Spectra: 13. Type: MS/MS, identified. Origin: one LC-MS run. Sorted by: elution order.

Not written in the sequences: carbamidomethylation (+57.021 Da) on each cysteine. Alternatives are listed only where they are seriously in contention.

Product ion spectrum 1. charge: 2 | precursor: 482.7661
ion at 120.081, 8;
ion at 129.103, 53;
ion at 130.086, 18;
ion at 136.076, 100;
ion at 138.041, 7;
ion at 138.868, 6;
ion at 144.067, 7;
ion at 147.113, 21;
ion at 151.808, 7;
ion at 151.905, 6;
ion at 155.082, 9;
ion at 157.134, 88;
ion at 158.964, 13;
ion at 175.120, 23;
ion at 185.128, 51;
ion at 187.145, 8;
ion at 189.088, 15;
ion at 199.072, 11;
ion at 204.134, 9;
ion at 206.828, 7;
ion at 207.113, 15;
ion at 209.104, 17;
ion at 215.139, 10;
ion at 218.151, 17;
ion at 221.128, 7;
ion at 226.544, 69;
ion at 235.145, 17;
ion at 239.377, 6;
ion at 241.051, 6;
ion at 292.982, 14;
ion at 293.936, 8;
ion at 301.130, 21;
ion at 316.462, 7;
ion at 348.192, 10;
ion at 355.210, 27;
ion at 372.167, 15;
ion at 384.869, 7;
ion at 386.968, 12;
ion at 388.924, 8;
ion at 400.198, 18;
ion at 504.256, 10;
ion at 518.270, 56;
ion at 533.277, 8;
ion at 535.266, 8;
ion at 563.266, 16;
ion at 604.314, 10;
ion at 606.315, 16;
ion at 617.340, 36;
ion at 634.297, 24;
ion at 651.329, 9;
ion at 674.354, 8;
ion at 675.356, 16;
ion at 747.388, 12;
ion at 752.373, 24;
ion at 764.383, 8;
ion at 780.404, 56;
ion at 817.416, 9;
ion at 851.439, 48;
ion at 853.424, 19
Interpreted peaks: 129.103: y1-H2O, 130.086: y1-NH3, 136.076: imm. Y, 147.113: y1, 157.134: a2, 185.128: b2, 209.104: HA internal, 218.151: y2, 301.130: YH internal, 348.192: b3, 355.210: y3, 372.167: YHA internal, 400.198: VYH internal, 518.270: y4, 617.340: y5, 747.388: b6, 780.404: y6, 851.439: y7
Candidate: LAYVYHAK - 0.99
Source protein: Ribosomal protein L35Ae (FOMPIDRAFT_1047412, S8FP46)
Measured neutral mass: 963.518 Da

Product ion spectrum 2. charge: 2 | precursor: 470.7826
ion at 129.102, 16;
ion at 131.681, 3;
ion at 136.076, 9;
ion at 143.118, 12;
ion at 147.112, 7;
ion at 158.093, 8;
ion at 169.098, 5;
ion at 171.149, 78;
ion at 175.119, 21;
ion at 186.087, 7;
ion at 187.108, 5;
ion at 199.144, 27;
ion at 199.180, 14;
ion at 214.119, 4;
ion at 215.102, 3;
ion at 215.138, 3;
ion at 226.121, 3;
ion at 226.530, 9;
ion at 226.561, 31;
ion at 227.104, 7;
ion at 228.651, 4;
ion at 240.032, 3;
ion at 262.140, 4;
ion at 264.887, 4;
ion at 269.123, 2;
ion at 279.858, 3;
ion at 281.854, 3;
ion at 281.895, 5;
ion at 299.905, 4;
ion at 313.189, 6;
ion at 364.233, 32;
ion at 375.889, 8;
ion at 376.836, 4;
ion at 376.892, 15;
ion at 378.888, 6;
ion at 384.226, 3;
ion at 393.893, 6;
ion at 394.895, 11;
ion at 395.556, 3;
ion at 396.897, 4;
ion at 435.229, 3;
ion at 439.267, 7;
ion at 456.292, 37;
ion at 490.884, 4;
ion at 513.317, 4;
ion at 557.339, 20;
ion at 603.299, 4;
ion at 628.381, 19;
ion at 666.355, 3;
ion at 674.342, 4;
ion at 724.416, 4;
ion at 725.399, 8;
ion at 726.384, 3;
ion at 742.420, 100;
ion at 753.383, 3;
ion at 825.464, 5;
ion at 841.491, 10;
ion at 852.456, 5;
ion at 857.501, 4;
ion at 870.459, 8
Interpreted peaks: 158.093: y1-NH3, 171.149: a2, 175.119: y1, 186.087: NA internal, 199.144: b2, 214.119: VN internal, 228.651: y4++, 313.189: b3, 384.226: b4, 439.267: y4-NH3, 456.292: y4, 557.339: y5, 628.381: y6, 724.416: y7-H2O, 725.399: y7-NH3, 742.420: y7, 841.491: y8
Candidate: VVNATPLAR - 0.99
Measured neutral mass: 939.551 Da

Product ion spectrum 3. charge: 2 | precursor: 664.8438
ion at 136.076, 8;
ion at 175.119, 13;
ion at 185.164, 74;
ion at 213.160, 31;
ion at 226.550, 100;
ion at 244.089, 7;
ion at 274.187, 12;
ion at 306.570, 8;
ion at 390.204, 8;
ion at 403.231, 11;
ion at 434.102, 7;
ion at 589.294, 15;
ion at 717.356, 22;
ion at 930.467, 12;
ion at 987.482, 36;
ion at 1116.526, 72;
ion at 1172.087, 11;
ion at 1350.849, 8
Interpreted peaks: 175.119: y1, 185.164: a2, 213.160: b2, 274.187: y2, 403.231: y3, 589.294: y5, 717.356: y6, 930.467: y9, 987.482: y10, 1116.526: y11
Candidate: VIEGGGVQADEVR - 0.99
Source protein: Major facilitator superfamily (MFS) profile domain-containing protein (FOMPIDRAFT_1049619, S8E7C6)
Measured neutral mass: 1327.673 Da

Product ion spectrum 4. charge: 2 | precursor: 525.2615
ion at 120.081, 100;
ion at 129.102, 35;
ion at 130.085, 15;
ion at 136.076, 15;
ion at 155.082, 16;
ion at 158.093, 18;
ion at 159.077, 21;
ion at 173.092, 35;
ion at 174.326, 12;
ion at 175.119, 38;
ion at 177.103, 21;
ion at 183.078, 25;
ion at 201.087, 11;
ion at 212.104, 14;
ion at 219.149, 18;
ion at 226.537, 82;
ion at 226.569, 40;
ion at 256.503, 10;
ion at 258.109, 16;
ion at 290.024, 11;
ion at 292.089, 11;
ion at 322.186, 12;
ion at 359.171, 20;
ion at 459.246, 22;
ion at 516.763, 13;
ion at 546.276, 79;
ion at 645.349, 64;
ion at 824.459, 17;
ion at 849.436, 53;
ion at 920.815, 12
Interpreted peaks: 120.081: imm. F, 158.093: y1-NH3, 173.092: a2, 175.119: y1, 183.078: b2-H2O, 201.087: b2, 258.109: b3, 322.186: y2, 459.246: y3, 546.276: y4, 645.349: y5, 849.436: y7
Candidate: EAGFVSHFR - 0.99
Source protein: Nuclear pore protein (FOMPIDRAFT_1051823, S8E3S0)
Measured neutral mass: 1048.508 Da

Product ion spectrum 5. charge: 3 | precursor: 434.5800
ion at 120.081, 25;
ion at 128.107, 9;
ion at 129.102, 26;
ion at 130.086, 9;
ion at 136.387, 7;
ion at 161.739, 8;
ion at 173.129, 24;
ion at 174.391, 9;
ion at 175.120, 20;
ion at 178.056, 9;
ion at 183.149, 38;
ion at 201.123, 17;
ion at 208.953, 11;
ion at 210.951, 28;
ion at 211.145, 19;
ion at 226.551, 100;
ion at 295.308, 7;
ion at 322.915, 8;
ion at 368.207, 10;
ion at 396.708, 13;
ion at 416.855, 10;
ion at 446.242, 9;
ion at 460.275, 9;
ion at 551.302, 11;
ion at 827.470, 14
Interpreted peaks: 173.129: a2, 175.120: y1, 201.123: b2, 396.708: y6++, 446.242: y7++, 551.302: y9++
Candidate: VTPIVDM(ox)LNKR - 0.90
Source protein: Caprin-1 dimerization domain-containing protein (FOMPIDRAFT_1163614, S8FEH1)
Measured neutral mass: 1300.718 Da

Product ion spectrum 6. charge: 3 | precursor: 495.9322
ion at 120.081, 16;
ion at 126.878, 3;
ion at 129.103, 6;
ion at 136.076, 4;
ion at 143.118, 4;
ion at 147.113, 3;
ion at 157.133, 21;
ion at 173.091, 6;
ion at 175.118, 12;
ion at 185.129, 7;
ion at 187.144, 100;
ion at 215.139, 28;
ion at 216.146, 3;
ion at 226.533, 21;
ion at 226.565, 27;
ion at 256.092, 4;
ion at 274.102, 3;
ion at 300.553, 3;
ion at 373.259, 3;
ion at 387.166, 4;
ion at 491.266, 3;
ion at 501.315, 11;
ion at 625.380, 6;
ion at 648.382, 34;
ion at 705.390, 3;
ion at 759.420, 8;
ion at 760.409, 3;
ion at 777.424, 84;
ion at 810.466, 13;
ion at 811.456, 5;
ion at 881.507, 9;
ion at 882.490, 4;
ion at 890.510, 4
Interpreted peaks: 120.081: imm. F, 157.133: a2, 175.118: y1, 185.129: b2, 625.380: y5, 810.466: y8, 881.507: y9
Candidate: ALDSAFAGGATVLHR - 0.90
Source protein: ATP-NAD kinase (FOMPIDRAFT_1038975, S8DRS8)
Measured neutral mass: 1484.775 Da
Probably mixed in: TLEFQVVR (2+, m/z 496.28): 215.139: b2, 373.259: y3, 501.315: y4, 648.382: y5, 777.424: y6, 890.510: y7

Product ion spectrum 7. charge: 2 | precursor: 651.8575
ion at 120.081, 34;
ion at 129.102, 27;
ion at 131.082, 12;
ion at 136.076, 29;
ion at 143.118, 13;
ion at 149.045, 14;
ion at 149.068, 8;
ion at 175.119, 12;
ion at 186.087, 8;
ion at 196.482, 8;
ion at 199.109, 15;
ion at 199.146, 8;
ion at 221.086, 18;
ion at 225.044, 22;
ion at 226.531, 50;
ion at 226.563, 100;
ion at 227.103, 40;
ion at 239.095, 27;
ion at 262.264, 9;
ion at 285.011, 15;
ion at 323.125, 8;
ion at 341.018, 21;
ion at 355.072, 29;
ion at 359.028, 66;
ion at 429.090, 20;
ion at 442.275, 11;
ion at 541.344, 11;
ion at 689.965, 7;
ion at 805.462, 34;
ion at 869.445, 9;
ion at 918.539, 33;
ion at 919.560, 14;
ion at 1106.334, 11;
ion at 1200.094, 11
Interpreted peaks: 131.082: a2, 136.076: imm. Y, 175.119: y1, 442.275: y4, 541.344: y5, 805.462: y7, 918.539: y8
Candidate: GTPEITYVPAVR - 0.90
Source protein: Cytochrome P450 (FOMPIDRAFT_62518, S8EXU4)
Measured neutral mass: 1301.700 Da

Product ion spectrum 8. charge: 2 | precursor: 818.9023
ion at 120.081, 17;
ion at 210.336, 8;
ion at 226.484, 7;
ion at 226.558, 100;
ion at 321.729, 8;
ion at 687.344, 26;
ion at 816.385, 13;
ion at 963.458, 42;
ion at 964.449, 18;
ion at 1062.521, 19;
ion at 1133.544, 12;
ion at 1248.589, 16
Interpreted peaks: 120.081: imm. F, 687.344: y6, 816.385: y7, 963.458: y8, 1062.521: y9, 1248.589: y11
Candidate: FLQDAVFEPSQEAR - 0.90
Measured neutral mass: 1635.790 Da

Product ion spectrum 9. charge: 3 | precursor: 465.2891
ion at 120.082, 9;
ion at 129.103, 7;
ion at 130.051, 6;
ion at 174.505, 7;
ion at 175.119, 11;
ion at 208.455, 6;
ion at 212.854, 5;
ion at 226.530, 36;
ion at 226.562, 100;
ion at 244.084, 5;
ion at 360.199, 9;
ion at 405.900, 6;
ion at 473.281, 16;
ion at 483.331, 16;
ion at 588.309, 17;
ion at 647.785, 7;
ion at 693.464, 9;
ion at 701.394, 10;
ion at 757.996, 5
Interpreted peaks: 175.119: y1, 360.199: y3, 473.281: y4, 483.331: b5, 588.309: y5, 693.464: b7, 701.394: y6
Candidate: KAAVIPLLDLGQR - 0.99
Measured neutral mass: 1392.845 Da

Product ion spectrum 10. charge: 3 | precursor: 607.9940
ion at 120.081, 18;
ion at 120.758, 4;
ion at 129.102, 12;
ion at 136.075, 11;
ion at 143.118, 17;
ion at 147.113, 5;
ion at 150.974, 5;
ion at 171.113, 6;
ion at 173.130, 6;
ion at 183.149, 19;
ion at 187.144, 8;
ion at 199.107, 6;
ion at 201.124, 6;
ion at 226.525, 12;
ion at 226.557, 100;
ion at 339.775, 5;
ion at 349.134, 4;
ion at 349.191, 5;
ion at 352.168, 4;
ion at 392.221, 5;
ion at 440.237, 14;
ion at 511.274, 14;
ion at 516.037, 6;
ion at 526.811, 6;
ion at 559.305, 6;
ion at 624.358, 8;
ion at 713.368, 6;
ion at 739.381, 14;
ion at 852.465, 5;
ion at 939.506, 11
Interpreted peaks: 143.118: a2, 171.113: b2, 440.237: y4, 511.274: y5, 624.358: y6, 713.368: PLCTIQ internal, 739.381: y7, 852.465: y8, 939.506: y9
Candidate: GLPLCTIQSIDLAAHGR - 0.90
Source protein: Polyketide synthase (FOMPIDRAFT_55309, S8DP68)
Measured neutral mass: 1820.960 Da

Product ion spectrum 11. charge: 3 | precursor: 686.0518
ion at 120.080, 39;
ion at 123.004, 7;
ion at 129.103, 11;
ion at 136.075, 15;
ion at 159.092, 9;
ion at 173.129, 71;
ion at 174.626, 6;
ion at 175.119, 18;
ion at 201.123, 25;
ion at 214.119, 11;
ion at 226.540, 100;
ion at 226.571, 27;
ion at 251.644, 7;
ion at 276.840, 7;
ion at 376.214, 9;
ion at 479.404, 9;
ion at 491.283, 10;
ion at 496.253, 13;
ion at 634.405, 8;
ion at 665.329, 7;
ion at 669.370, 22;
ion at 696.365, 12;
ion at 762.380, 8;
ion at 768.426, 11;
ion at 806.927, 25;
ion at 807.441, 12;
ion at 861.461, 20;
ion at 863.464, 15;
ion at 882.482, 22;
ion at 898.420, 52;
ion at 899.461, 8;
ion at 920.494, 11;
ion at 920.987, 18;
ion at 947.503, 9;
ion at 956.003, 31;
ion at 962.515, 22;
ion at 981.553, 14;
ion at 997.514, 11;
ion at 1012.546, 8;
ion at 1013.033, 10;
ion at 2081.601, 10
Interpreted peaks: 129.103: y1-H2O, 201.123: y2-NH3, 376.214: y4, 491.283: b9++, 669.370: b6, 768.426: b7, 861.461: y9, 882.482: b8, 962.515: y10, 981.553: b9
Candidate: RGNEVIVNVITGSVELSAAK - 0.90
Source protein: alpha-D-xyloside xylohydrolase (FOMPIDRAFT_41842, S8G6T4)
Measured neutral mass: 2055.134 Da

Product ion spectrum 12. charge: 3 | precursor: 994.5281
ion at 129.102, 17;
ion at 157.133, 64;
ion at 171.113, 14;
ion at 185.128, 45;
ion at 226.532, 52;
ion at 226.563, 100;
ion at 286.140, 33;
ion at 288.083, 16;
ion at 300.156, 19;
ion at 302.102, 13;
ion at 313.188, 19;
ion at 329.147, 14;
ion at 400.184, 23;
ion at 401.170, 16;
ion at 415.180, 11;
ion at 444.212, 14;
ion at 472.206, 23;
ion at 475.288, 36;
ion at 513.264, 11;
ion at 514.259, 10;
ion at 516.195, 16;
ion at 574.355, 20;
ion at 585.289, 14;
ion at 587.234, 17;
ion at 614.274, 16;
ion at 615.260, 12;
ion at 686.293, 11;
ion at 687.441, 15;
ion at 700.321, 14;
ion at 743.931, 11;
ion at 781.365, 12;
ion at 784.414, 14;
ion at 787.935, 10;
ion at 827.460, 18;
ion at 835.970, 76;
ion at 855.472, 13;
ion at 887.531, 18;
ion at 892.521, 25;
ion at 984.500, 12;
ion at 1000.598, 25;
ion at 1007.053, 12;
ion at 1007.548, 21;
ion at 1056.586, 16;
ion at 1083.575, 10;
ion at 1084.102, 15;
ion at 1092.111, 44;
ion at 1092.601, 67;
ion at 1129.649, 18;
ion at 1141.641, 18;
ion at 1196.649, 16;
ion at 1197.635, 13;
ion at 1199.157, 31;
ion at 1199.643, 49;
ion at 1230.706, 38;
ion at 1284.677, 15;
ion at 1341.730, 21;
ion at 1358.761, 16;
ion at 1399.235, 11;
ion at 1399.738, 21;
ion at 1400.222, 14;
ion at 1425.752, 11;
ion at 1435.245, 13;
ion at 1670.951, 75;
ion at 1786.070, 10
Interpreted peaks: 129.102: y1-H2O, 157.133: a2, 171.113: GL internal, 185.128: b2, 286.140: DGL internal, 288.083: DDG internal, 300.156: b3, 302.102: ADD internal, 313.188: PSK internal, 329.147: VND internal, 400.184: AVND internal, 401.170: DDGL internal, 415.180: b4, 444.212: a5, 472.206: b5, 475.288: y4, 574.355: y5, 585.289: b6, 687.441: y6, 700.321: b7, 743.931: y13++, 781.365: b8-H2O, 827.460: y15-NH3++, 835.970: y15++, 887.531: y8, 892.521: y16++, 1000.598: y9, 1007.053: y18++, 1007.548: y18++ 13C, 1056.586: y19++, 1083.575: y20-NH3++, 1092.111: y20++, 1129.649: y10, 1141.641: y21++, 1199.157: y22++, 1230.706: y11, 1341.730: y25++, 1358.761: y12, 1399.235: y26++, 1399.738: y26++ 13C, 1425.752: y27-H2O++, 1670.951: y15
Candidate: LADDGLDVAVNDIPSKQTELAELVSQIK - 0.99
Source protein: NAD-binding protein (FOMPIDRAFT_120251, S8FAK1)
Measured neutral mass: 2980.562 Da

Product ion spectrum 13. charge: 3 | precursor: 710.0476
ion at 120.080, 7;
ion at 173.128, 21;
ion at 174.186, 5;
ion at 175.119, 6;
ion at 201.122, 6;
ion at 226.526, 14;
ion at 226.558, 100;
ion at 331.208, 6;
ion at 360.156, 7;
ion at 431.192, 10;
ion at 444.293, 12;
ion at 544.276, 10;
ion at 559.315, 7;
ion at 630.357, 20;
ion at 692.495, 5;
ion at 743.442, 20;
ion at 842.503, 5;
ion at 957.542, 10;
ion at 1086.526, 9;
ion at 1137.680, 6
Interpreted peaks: 120.080: imm. F, 173.128: a2, 175.119: y1, 201.122: b2, 331.208: y3, 360.156: PFD internal, 431.192: PFDA internal, 444.293: y4, 544.276: PFDAL internal, 559.315: y5, 630.357: y6, 743.442: y7, 842.503: y8, 957.542: y9
Candidate: TVPFDALLGGAEDVLADLGVR - 0.90
Measured neutral mass: 2127.121 Da

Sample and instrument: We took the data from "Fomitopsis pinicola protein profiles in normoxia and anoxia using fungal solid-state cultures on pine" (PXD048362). Origin (species): Fomitopsis pinicola. Protease: trypsin. Instrument = Orbitrap Exploris 480.